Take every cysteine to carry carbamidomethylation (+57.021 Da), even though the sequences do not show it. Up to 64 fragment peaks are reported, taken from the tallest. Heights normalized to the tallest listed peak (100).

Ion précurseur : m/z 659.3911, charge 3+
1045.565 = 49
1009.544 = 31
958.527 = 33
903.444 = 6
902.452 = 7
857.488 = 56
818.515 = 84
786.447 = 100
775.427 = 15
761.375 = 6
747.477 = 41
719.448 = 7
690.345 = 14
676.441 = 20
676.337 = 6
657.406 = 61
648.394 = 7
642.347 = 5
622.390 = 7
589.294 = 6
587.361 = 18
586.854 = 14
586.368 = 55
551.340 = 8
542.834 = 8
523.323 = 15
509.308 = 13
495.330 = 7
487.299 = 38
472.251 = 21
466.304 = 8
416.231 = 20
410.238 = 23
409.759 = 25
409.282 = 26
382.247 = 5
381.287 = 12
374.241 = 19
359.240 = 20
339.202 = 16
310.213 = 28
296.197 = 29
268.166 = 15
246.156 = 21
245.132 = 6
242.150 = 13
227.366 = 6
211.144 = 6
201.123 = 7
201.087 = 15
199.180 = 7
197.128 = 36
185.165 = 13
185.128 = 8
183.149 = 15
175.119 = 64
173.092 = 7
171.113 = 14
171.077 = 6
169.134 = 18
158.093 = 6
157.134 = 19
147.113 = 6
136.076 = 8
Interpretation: VPVIPGIAALSTAEAVQLAR
Confidence: almost certain
Modified residues: none | Formula: C89H154N24O26 | Theoretical neutral mass: 1975.1466 Da | Mass error: +2.5 ppm | Protein match: Dihydrodipicolinate synthase family protein (MXAN_6203, Q1CZ39) | Precursor neutral mass: 1975.151 Da | Stretches of unproven order: V1-P2, P5-I7
Labelled peaks:
1045.565 = 49 <y10>
1009.544 = 31 <none>
958.527 = 33 <y9>
903.444 = 6 <none>
902.452 = 7 <none>
857.488 = 56 <y8>
818.515 = 84 <b9>
786.447 = 100 <y7>
775.427 = 15 <none>
761.375 = 6 <none>
747.477 = 41 <b8>
719.448 = 7 <none>
690.345 = 14 <none>
676.441 = 20 <b7>
676.337 = 6 <none>
657.406 = 61 <y6>
648.394 = 7 <none>
642.347 = 5 <y13-NH3++>
622.390 = 7 <none>
589.294 = 6 <none>
587.361 = 18 <none>
586.854 = 14 <none>
586.368 = 55 <y5>
551.340 = 8 <none>
542.834 = 8 <none>
523.323 = 15 <internal PGIAAL>
509.308 = 13 <none>
495.330 = 7 <none>
487.299 = 38 <y4>
472.251 = 21 <none>
466.304 = 8 <none>
416.231 = 20 <none>
410.238 = 23 <internal PGIAA>
409.759 = 25 <none>
409.282 = 26 <b4>
382.247 = 5 <none>
381.287 = 12 <a4>
374.241 = 19 <none>
359.240 = 20 <y3>
339.202 = 16 <internal PGIA>
310.213 = 28 <internal PVI>
296.197 = 29 <b3>
268.166 = 15 <internal IPG>
246.156 = 21 <y2>
245.132 = 6 <none>
242.150 = 13 <internal QL>
227.366 = 6 <none>
211.144 = 6 <internal IP>
201.123 = 7 <internal LS>
201.087 = 15 <internal AE>
199.180 = 7 <none>
197.128 = 36 <b2>
185.165 = 13 <none>
185.128 = 8 <internal IA>
183.149 = 15 <internal IP-CO>
175.119 = 64 <y1>
173.092 = 7 <internal TA>
171.113 = 14 <internal GI>
171.077 = 6 <none>
169.134 = 18 <a2>
158.093 = 6 <y1-NH3>
157.134 = 19 <internal IA-CO>
147.113 = 6 <none>
136.076 = 8 <none>

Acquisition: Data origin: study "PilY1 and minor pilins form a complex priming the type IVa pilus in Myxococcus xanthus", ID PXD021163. Species of origin: Myxococcus xanthus DK 1622. Sample conditions: strain: DK1622 derivative. Digestion: trypsin. MS used: Q Exactive.